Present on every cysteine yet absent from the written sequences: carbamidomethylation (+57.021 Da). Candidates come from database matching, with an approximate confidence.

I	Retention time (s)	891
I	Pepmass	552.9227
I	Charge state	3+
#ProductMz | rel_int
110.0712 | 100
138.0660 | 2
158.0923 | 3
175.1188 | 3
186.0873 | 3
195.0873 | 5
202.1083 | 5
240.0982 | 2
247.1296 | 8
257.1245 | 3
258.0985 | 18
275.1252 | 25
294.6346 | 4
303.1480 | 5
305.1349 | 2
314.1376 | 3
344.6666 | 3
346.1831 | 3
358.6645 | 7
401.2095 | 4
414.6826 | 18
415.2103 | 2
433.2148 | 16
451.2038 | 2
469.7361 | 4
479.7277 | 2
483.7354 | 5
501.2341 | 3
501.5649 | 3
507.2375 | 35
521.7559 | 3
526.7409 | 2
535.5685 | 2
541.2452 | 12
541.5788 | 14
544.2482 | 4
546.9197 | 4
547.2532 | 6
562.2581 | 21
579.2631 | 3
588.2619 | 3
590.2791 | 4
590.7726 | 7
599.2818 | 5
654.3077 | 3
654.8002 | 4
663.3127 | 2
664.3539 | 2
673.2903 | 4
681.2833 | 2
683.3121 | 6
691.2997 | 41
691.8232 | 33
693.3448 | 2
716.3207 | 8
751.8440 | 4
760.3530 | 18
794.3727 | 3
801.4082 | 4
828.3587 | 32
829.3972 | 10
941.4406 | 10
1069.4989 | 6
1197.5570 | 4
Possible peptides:
1. HHGQQQLHEESGGGR | 99%
PTMs: none
Elemental formula: C66H101N27O24
Calculated monoisotopic mass: 1655.7513 Da
Matched intensity: 81%
Bond coverage: 12 of 14
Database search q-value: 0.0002
Residues whose order the peaks leave open: none
Fragment ions: 110.0712 is Imm-H, 691.2997 is y7, 507.2375 is y14 3+, 691.8232 is y13 2+, 828.3587 is y8, 275.1252 is b2, 562.2581 is y6, 760.3530 is y14 2+, 414.6826 is y8 2+, 433.2148 is y5, 941.4406 is y9, 247.1296 is a2, 716.3207 is b6, 358.6645 is b6 2+, 590.7726 is y11-NH3 2+, 1069.4989 is y10, 683.3121 is y13-NH3 2+, 547.2532 is precursor-NH3 3+, 599.2818 is y11 2+, 195.0873 is int(HG), 483.7354 is b8 2+, 654.8002 is y12-NH3 2+, 1197.5570 is y11, 546.9197 is precursor-H2O 3+, 590.2791 is y11-H2O 2+, 751.8440 is y14-NH3 2+, 294.6346 is b5 2+, 673.2903 is y7-H2O, 544.2482 is y6-H2O, 346.1831 is y4, 314.1376 is b3-H2O, 588.2619 is b5, 186.0873 is int(GQ), 175.1188 is y1, 158.0923 is y1-NH3, 257.1245 is int(QQ), 654.3077 is y12-H2O 2+, 415.2103 is b7 2+, 526.7409 is y10-NH3 2+, 451.2038 is int(HGQQ), 663.3127 is y12 2+, 138.0660 is b2 2+

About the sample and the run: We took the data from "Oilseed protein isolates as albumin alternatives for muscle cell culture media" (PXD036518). Recorded for this sample: organism: Brassica napus; material: rapeseed protein isolate; extract: alkaline extraction, acid precipitation, soluble at pH 7.2, ultrafiltration 3 kDa. Digested with trypsin. The mass spectrometer used was Orbitrap Exploris 480, with HCD as the fragmentation method.